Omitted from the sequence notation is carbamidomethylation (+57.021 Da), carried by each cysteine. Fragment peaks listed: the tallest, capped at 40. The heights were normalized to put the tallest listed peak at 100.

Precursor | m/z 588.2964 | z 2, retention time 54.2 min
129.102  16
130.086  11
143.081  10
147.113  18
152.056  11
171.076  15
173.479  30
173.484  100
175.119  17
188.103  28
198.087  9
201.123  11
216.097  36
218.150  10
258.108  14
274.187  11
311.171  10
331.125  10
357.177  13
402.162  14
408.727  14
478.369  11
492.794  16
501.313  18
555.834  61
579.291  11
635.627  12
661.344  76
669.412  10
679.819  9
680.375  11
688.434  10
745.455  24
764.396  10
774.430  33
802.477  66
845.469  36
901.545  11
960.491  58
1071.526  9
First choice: NTDAICQVVR
P(correct): 99%
Also possible: none found
Error: +1.5 ppm
Intensity explained: 40%
Bond coverage: 7 of 9
Source protein: Obg-like ATPase 1 (CHLRE_13g562150v5, A0A2K3CYZ7)
Protein positions: 130-139
Order not fixed by the main ion series: N1-T2, Q7-V8
Fragment matches:
129.102  16 none
130.086  11 none
143.081  10 none
147.113  18 none
152.056  11 none
171.076  15 none
173.479  30 none
173.484  100 none
175.119  17 y1
188.103  28 a2
198.087  9 b2-18
201.123  11 none
216.097  36 b2
218.150  10 none
258.108  14 none
274.187  11 y2
311.171  10 none
331.125  10 b3
357.177  13 none
402.162  14 b4
408.727  14 none
478.369  11 none
492.794  16 none
501.313  18 y4
555.834  61 none
579.291  11 parent-18^2+
635.627  12 none
661.344  76 y5
669.412  10 none
679.819  9 none
680.375  11 none
688.434  10 none
745.455  24 none
764.396  10 none
774.430  33 y6
802.477  66 none
845.469  36 y7
901.545  11 none
960.491  58 y8
1071.526  9 none

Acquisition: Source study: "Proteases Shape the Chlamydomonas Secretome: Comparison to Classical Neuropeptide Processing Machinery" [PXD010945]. Derived from Chlamydomonas reinhardtii. Sample conditions: material: soluble secretome of mating gametes; extract: SDS-PAGE gel slice, tryptic digest. Protease for the digest: trypsin. Fragmentation: HCD; instrument: Orbitrap Fusion.